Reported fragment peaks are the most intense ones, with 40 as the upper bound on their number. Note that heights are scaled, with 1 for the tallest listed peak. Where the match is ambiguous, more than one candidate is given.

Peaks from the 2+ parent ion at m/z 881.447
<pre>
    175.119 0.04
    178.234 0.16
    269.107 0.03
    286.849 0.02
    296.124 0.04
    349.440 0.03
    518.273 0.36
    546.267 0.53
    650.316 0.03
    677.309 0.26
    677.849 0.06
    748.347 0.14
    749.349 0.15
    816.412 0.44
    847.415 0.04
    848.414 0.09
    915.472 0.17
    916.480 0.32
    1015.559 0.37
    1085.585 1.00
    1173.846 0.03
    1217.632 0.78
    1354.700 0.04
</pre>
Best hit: [-17.0265]-QSPLHMAVVGGWAAGAAR
Posterior probability: 90%
Mods: cyclisation to pyroglutamate on the N-terminus
Chemical formula: C78H120N24O21S
Monoisotopic mass: 1760.8781 Da
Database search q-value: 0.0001
Species: Trichoplusia ni
Neutral mass: 1760.879 Da
Peak labels: 175.119 (y1), 269.107 (internal HM), 296.124 (b3), 518.273 (a5), 546.267 (b5), 650.316 (b13-H2O²⁺), 677.309 (b6), 748.347 (b7), 816.412 (y9), 847.415 (b8), 915.472 (y10), 1085.585 (y12)

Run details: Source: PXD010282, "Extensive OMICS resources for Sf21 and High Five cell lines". The study covers Spodoptera frugiperda and Trichoplusia ni. Experimental condition: strain: High Five; material: cells; extract: tryptic peptides, high pH reversed-phase prefractionated; method: MaxQuant Andromeda peak list, HCD FTMS. The peptides come from proteins digested with trypsin. Note that fragments of known charge are reported as if singly charged.